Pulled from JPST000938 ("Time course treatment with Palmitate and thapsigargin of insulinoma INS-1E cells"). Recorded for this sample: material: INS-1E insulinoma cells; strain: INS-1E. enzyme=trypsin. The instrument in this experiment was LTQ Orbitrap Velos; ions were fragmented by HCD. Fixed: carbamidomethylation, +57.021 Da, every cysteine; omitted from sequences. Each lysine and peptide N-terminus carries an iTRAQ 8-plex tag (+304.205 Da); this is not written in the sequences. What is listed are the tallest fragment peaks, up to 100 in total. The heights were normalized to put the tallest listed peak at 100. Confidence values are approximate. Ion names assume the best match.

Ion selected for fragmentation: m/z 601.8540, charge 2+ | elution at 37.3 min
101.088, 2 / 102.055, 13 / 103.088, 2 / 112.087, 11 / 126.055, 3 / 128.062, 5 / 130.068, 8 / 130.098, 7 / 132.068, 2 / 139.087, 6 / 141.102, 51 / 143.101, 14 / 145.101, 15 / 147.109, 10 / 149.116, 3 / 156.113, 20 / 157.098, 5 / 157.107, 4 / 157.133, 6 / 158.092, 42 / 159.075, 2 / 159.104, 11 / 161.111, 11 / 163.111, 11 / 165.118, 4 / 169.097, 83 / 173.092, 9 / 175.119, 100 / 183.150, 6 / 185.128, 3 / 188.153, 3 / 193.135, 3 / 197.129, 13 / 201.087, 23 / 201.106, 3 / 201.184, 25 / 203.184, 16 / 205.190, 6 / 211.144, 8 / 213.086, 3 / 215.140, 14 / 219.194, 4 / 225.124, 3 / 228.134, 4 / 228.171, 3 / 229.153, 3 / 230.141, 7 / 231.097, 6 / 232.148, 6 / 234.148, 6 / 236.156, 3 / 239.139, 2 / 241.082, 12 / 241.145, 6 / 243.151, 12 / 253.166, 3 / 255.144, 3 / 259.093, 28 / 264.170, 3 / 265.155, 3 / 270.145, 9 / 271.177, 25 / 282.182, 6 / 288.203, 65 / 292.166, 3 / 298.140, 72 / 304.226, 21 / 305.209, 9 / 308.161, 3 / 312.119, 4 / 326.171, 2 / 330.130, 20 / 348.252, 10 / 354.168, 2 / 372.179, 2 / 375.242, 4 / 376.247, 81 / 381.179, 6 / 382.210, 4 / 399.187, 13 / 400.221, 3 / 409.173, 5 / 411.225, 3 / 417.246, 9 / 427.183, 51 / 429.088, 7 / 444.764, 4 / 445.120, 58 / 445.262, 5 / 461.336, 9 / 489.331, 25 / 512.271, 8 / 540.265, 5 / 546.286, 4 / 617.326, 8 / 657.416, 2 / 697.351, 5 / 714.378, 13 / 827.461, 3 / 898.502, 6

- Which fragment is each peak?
  175.119 y1+ +R; 288.203 y2+ +I; 417.246 y3+ +E; 546.286 y4+ +E; 617.326 y5+ +A; 714.378 y6+ +P; 827.461 y7+ +L; 376.247 b1+ +A; 489.331 b2+ +L; 657.416 b4+ +PA; 157.107 y1-H2O+; 158.092 y1-NH3+; 271.177 y2-NH3+; 400.221 y3-NH3+; 697.351 y6-NH3+; 348.252 a1+; 461.336 a2+; 282.182 internal LPA; 298.140 internal PAE; 312.119 internal AEE-H2O; 330.130 internal AEE; 354.168 internal EEI-H2O; 372.179 internal EEI; 411.225 internal LPAE; 427.183 internal PAEE; 540.265 internal PAEEI; 102.055 imm(E); 112.087 imm(R-NH3); 305.209 tag ion

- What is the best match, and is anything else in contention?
  ALPAEEIR
Estimated probability: 0.99